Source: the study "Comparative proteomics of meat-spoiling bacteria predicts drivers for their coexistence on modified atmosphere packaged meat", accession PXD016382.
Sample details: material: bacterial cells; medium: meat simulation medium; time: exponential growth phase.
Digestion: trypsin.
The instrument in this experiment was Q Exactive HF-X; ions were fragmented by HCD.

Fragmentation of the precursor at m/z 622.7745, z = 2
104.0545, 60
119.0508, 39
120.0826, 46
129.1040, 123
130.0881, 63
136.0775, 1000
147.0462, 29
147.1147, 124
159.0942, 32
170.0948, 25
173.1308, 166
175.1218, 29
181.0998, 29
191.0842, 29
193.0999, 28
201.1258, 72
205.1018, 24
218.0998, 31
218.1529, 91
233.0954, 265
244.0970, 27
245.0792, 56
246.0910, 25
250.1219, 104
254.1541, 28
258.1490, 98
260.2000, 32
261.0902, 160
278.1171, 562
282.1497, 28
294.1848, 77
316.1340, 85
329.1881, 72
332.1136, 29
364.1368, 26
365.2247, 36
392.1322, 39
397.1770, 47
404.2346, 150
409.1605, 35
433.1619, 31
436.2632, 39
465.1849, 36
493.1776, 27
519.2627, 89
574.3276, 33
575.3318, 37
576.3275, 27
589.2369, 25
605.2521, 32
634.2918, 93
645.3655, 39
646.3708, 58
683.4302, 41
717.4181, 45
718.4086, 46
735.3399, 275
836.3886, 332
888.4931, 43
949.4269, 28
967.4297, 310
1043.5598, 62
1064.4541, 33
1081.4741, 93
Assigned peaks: 147.1147 -> y1 +K | 218.1529 -> y2 +A | 404.2346 -> y3 +W | 519.2627 -> y4 +D | 634.2918 -> y5 +D | 735.3399 -> y6 +T | 836.3886 -> y7 +T | 967.4297 -> y8 +M | 1081.4741 -> y9 +N | 278.1171 -> b2 +YN | 409.1605 -> b3 +M | 129.1040 -> y1-H2O | 130.0881 -> y1-NH3 | 201.1258 -> y2-NH3 | 949.4269 -> y8-H2O | 1064.4541 -> y9-NH3 | 261.0902 -> b2-NH3 | 392.1322 -> b3-NH3 | 493.1776 -> b4-NH3 | 250.1219 -> a2 | 332.1136 -> int TDD | 433.1619 -> int TTDD | 104.0545 -> immonium M | 136.0775 -> immonium Y | 159.0942 -> immonium W
Candidate: YNMTTDDWAK
Estimated confidence: 0.99
PTMs: none; Calculated monoisotopic mass: 1243.5179 Da; Precursor error: +13.3 ppm; Matched intensity: 67%; Bonds covered: 9 of 9; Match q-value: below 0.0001; Measured neutral mass: 1243.534 Da; Order not shown by the fragments: none